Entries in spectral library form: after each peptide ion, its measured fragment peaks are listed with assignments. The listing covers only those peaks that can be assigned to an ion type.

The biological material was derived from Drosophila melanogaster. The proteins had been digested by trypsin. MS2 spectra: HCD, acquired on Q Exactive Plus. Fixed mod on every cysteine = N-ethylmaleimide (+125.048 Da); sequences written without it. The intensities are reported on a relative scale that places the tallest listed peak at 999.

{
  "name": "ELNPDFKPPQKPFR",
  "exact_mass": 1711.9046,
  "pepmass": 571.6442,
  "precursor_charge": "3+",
  "msms": [
  {"mz": 997.595, "intensity": 38, "ion": "y8"},
  {"mz": 869.500, "intensity": 825, "ion": "y7"},
  {"mz": 772.447, "intensity": 84, "ion": "y6"},
  {"mz": 735.896, "intensity": 249, "ion": "y12^2"},
  {"mz": 727.385, "intensity": 47, "ion": "y12-NH3^2"},
  {"mz": 678.875, "intensity": 999, "ion": "y11^2"},
  {"mz": 670.373, "intensity": 40, "ion": "y11-H2O^2 isotope"},
  {"mz": 669.874, "intensity": 30, "ion": "y11-H2O^2"},
  {"mz": 630.349, "intensity": 194, "ion": "y10^2"},
  {"mz": 565.973, "intensity": 110, "ion": "precursor-H2O^3 isotope"},
  {"mz": 565.639, "intensity": 77, "ion": "precursor-H2O^3"},
  {"mz": 547.335, "intensity": 38, "ion": "y4"},
  {"mz": 499.302, "intensity": 100, "ion": "y8^2"},
  {"mz": 490.934, "intensity": 98, "ion": "y12^3"},
  {"mz": 488.251, "intensity": 153, "ion": "internal PDFK"},
  {"mz": 474.199, "intensity": 32, "ion": "internal NPDF"},
  {"mz": 452.919, "intensity": 554, "ion": "y11^3"},
  {"mz": 451.266, "intensity": 37, "ion": "internal KPPQ"},
  {"mz": 435.254, "intensity": 535, "ion": "y7^2"},
  {"mz": 419.240, "intensity": 138, "ion": "y3"},
  {"mz": 386.727, "intensity": 42, "ion": "y6^2"},
  {"mz": 360.155, "intensity": 138, "ion": "internal PDF"},
  {"mz": 357.177, "intensity": 65, "ion": "b3"},
  {"mz": 339.167, "intensity": 261, "ion": "b3-H2O"},
  {"mz": 327.130, "intensity": 28, "ion": "internal NPD"},
  {"mz": 276.171, "intensity": 122, "ion": "internal FK"},
  {"mz": 243.134, "intensity": 217, "ion": "b2"},
  {"mz": 228.134, "intensity": 51, "ion": "internal LN"},
  {"mz": 225.124, "intensity": 237, "ion": "b2-H2O"},
  {"mz": 215.139, "intensity": 517, "ion": "a2"},
  {"mz": 213.087, "intensity": 205, "ion": "internal PD"},
  {"mz": 212.103, "intensity": 52, "ion": "internal NP"},
  {"mz": 200.140, "intensity": 37, "ion": "internal LN-CO"},
  {"mz": 185.092, "intensity": 34, "ion": "internal PD-CO"},
  {"mz": 175.119, "intensity": 53, "ion": "y1"},
  {"mz": 120.081, "intensity": 80, "ion": "F immonium"}
]
}
P(correct): 99%

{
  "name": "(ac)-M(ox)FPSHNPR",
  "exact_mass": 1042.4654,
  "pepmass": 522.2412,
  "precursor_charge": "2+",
  "msms": [
  {"mz": 854.427, "intensity": 214, "ion": "y7"},
  {"mz": 707.359, "intensity": 641, "ion": "y6"},
  {"mz": 610.306, "intensity": 119, "ion": "y5"},
  {"mz": 513.236, "intensity": 39, "ion": "precursor-H2O^2"},
  {"mz": 490.241, "intensity": 394, "ion": "precursor-CH4SO^2"},
  {"mz": 427.717, "intensity": 406, "ion": "y7^2"},
  {"mz": 418.712, "intensity": 36, "ion": "y7-H2O^2"},
  {"mz": 386.215, "intensity": 87, "ion": "y3"},
  {"mz": 354.183, "intensity": 588, "ion": "y6^2"},
  {"mz": 345.178, "intensity": 26, "ion": "y6-H2O^2"},
  {"mz": 337.122, "intensity": 70, "ion": "b2"},
  {"mz": 305.657, "intensity": 43, "ion": "y5^2"},
  {"mz": 272.172, "intensity": 131, "ion": "y2"},
  {"mz": 262.141, "intensity": 52, "ion": "y4^2"},
  {"mz": 245.129, "intensity": 38, "ion": "internal FP"},
  {"mz": 190.053, "intensity": 999, "ion": "b1"},
  {"mz": 185.092, "intensity": 29, "ion": "internal PS"},
  {"mz": 175.119, "intensity": 44, "ion": "y1"},
  {"mz": 162.059, "intensity": 54, "ion": "a1"},
  {"mz": 120.081, "intensity": 258, "ion": "F immonium"},
  {"mz": 110.072, "intensity": 86, "ion": "H immonium"}
]
}
P(correct): 99%